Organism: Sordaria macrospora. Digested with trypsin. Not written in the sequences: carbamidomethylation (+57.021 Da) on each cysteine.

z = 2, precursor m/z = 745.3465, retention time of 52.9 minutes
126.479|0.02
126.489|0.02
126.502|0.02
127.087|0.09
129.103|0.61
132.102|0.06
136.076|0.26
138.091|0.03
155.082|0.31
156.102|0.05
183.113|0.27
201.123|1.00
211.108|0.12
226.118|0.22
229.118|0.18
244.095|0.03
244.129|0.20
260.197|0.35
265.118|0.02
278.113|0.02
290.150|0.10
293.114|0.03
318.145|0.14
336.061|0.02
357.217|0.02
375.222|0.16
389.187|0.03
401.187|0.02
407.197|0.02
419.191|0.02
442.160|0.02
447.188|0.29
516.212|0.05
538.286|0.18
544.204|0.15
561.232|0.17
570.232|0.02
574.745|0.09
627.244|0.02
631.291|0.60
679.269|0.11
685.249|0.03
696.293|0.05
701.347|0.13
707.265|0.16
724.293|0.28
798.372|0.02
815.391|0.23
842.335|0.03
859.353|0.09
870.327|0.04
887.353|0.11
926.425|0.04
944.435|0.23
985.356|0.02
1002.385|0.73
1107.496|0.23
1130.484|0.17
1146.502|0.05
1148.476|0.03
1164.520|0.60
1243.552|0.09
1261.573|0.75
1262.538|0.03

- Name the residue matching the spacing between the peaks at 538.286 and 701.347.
  Peak-to-peak difference 163.061; matches tyrosine (Y), residue mass 163.063.

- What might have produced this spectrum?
  EVPGYENYYDKL
Estimated confidence: secure

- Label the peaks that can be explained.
  127.087 internal-PG-28; 132.102 y1; 136.076 imm Y; 155.082 internal-PG; 201.123 a2; 211.108 b2-18; 229.118 b2; 244.095 internal-EN; 244.129 internal-DK; 260.197 y2; 265.118 internal-YE-28; 278.113 internal-NY; 293.114 internal-YE; 318.145 internal-PGY; 357.217 y3-18; 375.222 y3; 442.160 internal-YYD; 447.188 internal-PGYE; 538.286 y4; 561.232 internal-PGYEN; 631.291 y10^2+; 701.347 y5; 724.293 internal-PGYENY; 798.372 y6-17; 815.391 y6; 926.425 y7-18; 944.435 y7; 1107.496 y8; 1146.502 y9-18; 1164.520 y9; 1243.552 y10-18; 1261.573 y10

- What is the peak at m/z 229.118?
  Peak at m/z 229.118, assigned b2: the first 2 residues (EV), charge 1+.

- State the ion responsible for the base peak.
  The peak at m/z 201.123 comes from a2, that is, the first 2 residues (EV), charge 1+, minus CO.

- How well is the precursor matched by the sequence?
  The calculated m/z comes out at 745.3459, for an error of +0.8 ppm.